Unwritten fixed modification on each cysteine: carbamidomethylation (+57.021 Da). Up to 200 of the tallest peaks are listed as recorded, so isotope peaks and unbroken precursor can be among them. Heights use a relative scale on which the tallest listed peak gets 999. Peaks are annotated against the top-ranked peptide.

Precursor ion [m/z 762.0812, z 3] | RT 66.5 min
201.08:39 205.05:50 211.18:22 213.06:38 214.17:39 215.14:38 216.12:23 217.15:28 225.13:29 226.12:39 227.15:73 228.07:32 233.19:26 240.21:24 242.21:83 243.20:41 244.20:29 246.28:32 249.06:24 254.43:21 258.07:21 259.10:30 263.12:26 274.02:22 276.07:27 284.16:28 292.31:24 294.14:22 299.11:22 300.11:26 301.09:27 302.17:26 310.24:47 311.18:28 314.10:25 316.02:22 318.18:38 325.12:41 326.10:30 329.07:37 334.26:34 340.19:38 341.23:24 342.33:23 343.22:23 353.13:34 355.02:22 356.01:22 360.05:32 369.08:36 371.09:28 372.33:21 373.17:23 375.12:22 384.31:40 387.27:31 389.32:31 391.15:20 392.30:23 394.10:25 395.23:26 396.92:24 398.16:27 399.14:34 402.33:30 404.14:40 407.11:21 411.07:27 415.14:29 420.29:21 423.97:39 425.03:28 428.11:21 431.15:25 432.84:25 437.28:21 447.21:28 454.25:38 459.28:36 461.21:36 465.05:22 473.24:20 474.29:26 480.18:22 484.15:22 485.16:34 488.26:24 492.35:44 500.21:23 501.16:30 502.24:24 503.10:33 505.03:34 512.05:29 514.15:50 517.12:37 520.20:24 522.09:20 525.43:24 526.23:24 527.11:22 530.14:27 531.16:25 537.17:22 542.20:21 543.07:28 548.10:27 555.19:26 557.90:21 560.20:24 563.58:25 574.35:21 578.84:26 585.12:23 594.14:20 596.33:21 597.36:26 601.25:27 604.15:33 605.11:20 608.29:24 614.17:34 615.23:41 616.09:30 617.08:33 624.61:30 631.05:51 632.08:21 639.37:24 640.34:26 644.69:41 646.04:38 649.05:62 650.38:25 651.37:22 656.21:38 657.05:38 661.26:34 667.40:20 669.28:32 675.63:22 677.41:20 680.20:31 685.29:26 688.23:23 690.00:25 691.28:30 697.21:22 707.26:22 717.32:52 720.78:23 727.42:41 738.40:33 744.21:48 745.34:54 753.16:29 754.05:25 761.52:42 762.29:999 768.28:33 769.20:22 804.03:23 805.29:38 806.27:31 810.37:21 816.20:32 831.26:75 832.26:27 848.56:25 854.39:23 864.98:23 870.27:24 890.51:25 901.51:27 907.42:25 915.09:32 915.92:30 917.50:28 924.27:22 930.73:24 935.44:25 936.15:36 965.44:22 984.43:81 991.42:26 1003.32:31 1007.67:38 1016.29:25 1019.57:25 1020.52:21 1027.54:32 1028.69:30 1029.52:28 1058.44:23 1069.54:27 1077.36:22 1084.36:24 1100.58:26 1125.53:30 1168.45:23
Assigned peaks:
- y4, 360.05
- y5 +V, 459.28
- y6 +A, 530.14
- y7 +M, 661.26
- y10 +VGL, 930.73
- y11 +P, 1027.54
- y12(2+) +G, 543.07
- y13(2+) +M, 608.29
- y19(2+), 901.51
- b2 +LQ, 242.21
- b15(2+), 727.42
- a2, 214.17
Leading candidate: LQPGSTIAIMGMGPVGLMAVAAAK - very strong, 99%
Calculated mass: 2283.2153 Da
Mass error: +2.8 ppm
Share of listed intensity explained: 6%
Bonds covered: 11 of 23
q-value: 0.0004
Protein: Sorbitol dehydrogenase (gutB, Q06004)
Residues: 170-193
Neutral mass: 2283.222 Da

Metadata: The sample was taken from Bacillus subtilis subsp. subtilis NCIB 3610 = ATCC 6051 = DSM 10. Recorded for this sample: strain: NCIB 3610; material: pellicle biofilm cells; time: 28 h. Digestion of the proteins employed trypsin. Spectra were acquired by HCD fragmentation. MS2 resolution: low (0.5 m/z tolerance).